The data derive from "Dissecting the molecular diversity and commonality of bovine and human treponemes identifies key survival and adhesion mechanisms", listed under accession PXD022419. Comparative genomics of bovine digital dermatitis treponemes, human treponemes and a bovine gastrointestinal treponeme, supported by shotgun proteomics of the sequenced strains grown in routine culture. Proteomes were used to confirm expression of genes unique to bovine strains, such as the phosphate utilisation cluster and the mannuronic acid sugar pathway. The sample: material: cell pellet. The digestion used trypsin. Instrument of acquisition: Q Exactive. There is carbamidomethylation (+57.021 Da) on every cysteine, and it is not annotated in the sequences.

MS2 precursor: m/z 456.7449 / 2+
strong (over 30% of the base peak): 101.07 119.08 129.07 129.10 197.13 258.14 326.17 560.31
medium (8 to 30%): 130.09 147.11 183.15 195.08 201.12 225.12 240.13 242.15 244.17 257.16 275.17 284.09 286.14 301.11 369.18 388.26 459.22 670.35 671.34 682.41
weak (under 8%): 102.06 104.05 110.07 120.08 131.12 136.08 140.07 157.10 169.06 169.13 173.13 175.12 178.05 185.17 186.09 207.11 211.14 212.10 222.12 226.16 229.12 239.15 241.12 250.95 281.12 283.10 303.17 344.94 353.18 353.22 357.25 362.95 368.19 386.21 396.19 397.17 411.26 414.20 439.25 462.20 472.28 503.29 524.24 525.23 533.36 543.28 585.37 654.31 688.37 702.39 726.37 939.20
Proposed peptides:
1. (-17.03)-QIQGDIQK | firm, 99%
Chemical formula: C39H65N11O14; Error: +4.4 ppm; Backbone bonds with an ion: 6 of 7; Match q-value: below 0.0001; From protein: Pyridoxal 5'-phosphate synthase subunit PdxS (pdxS, A0A0B7GZH6); Position in protein: 160-167; Residues whose order the peaks leave open: Q1-I2
Fragment annotation: 197.13: a2 | 258.14: y2-NH3 | 129.10: y1-H2O | 560.31: y5 | 147.11: y1 | 130.09: y1-NH3 | 671.34: y6-NH3 | 257.16: y2-H2O | 225.12: b2 | 275.17: y2 | 301.11: int. QGD | 670.35: y6-H2O | 388.26: y3 | 286.14: int. GDI | 353.18: b3 | 543.28: y5-NH3 | 503.29: y4 | 414.20: int. IQGD | 207.11: b2-H2O | 525.23: b5